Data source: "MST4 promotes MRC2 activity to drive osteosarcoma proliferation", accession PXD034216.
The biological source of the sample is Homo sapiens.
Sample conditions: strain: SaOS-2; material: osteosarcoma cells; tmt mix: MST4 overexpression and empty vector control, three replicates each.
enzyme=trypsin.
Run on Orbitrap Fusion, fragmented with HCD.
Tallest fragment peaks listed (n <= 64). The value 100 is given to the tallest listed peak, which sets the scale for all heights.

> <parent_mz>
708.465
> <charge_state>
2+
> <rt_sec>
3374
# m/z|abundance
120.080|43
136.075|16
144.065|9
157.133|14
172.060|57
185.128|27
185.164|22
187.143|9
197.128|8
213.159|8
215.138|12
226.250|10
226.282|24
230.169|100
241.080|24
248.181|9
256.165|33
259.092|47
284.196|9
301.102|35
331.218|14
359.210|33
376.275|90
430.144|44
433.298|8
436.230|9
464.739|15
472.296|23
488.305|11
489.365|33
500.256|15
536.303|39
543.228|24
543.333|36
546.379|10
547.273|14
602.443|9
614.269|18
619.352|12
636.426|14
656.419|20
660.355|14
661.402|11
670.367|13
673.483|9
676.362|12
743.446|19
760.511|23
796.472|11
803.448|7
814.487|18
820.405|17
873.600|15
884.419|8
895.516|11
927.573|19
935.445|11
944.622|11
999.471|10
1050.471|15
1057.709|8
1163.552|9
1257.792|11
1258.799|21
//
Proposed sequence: (tmt)-ELALSALLK(tmt) (confidence 99%)
Modifications: a TMT 6/10/11-plex tag on the N-terminus and a TMT 6/10/11-plex tag on K9
Monoisotopic mass: 1414.9165 Da
Bond coverage: 8 of 8
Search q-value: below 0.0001
From protein: Nucleolar complex protein 4 homolog (NOC4L, Q9BVI4)
Neutral mass: 1414.915 Da
Annotation: cleaved tag (230.17) | a1 (331.22) | b1 (359.21) | y1 (376.28) | b2 (472.30) | y2 (489.37) | b3 (543.33) | y3 (602.44) | b4 (656.42) | y4 (673.48) | b5 (743.45) | y5 (760.51) | b6-H2O (796.47) | b6 (814.49) | y6 (873.60) | b7 (927.57) | y7 (944.62) | y8 (1057.71)